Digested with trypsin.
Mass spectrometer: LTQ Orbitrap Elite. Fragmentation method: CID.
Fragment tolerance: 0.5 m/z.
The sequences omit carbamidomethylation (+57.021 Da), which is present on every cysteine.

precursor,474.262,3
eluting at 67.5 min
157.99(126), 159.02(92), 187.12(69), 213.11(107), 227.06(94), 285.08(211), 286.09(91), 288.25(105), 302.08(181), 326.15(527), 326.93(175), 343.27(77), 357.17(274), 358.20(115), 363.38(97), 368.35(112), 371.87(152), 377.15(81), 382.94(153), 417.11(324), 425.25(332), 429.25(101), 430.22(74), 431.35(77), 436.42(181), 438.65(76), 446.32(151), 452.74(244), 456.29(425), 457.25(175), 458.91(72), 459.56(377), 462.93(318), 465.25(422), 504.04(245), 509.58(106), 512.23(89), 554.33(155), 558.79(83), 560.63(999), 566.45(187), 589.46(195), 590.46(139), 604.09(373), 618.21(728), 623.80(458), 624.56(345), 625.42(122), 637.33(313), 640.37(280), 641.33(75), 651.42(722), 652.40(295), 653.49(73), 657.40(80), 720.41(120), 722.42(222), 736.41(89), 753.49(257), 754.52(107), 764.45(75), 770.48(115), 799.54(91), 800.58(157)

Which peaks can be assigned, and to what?
288.25 (y2), 302.08 (b2), 326.15 (y5^2), 382.94 (y6^2), 425.25 (y3), 504.04 (y8^2), 512.23 (b4-NH3), 554.33 (y4), 560.63 (y9^2), 618.21 (y10^2), 623.80 (b10^2), 651.42 (y5), 652.40 (y5 M+1), 657.40 (b5), 764.45 (y6), 770.48 (b6)

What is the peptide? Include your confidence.
WDINKLPEHLR (99%)